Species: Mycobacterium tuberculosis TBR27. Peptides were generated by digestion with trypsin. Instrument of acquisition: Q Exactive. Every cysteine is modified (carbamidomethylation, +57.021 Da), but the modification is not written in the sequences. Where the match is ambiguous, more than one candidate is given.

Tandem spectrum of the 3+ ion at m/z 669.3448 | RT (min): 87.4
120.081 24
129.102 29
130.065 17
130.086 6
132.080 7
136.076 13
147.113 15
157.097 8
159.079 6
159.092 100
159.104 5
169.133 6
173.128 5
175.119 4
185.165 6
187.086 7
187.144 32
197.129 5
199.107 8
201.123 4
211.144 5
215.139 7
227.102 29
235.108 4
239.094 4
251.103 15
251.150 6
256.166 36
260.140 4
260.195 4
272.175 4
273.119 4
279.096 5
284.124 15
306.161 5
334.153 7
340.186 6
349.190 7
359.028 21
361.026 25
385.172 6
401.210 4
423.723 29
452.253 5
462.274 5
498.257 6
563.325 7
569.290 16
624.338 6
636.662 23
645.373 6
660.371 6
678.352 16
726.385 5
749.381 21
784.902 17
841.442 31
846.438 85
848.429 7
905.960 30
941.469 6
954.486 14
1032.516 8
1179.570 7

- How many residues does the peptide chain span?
  Residue count: 18.

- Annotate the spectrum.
  - y1 +K, 147.113
- y3 +AM, 349.190
- y4 +L, 462.274
- y5 +T, 563.325
- y6 +D, 678.352
- y7 +A, 749.381
- y8 +P, 846.438
- y8^2, 423.723
- y9 +W, 1032.516
- b2 +GV, 157.097
- b3 +V, 256.166
- y1-17, 130.086
- y2-18, 260.140
- b7-17, 624.338
- a2, 129.102
- internal TL-28, 187.144
- internal TL-18, 197.129
- internal TL, 215.139
- internal GNT, 273.119
- internal PAD, 284.124
- internal WF-28, 306.161
- internal WF, 334.153
- internal PADT, 385.172
- internal PADTL, 498.257
- internal PADTLA, 569.290
- immonium F, 120.081
- immonium W, 159.092

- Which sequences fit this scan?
  GVVLGNTWFWPADTLAMK, very high, 99%

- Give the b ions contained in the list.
  b2 and b3.

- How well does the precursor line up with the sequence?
  Referenced to the computed m/z of 669.3450, the error is -0.3 ppm.

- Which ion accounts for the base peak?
  The annotation at m/z 159.092 is immonium W, which stands for the immonium ion of tryptophan.